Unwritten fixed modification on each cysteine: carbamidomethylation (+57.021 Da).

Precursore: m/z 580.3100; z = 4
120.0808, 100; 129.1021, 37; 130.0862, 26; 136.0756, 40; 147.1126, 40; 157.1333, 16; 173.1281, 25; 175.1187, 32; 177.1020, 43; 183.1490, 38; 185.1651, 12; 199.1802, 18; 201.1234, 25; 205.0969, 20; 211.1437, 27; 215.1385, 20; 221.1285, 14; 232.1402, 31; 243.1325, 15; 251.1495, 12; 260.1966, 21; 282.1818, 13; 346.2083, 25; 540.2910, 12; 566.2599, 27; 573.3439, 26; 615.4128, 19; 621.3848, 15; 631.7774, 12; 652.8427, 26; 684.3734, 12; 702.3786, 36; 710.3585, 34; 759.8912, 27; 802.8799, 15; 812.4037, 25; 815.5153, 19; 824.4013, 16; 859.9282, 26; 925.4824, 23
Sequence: MPLATSTDHGHNLQTVQ[+0.9840]LLIK, probability 0.80; else MPLATSTDHGHNLQTVQLLIK with an M+1 precursor, probability 0.10
The 1 Da shift has two readings: isotope or deamidation.
From protein: Spectrin beta chain, non-erythrocytic 1 (SPTBN1, Q01082); Position in protein: 1505-1525
What each peak is, assuming the first: {"y1-H2O": 129.1021, "y1-NH3": 130.0862, "y1": 147.1126, "y2": 260.1966, "y5": 615.4128, "b12^2": 631.7774, "b15^2": 802.8799, "y7": 815.5153}

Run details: In terms of species, the sample is from Homo sapiens. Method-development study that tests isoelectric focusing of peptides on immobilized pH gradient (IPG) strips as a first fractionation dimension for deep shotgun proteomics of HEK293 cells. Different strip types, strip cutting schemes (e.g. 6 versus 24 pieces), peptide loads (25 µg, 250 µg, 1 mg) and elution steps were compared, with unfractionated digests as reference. The sample: run type: fraction series; strain: HEK293; material: cells; dose: 250 µg peptide; fraction: 06. Proteins were subjected to digestion with trypsin. Tandem mass spectra were obtained by HCD.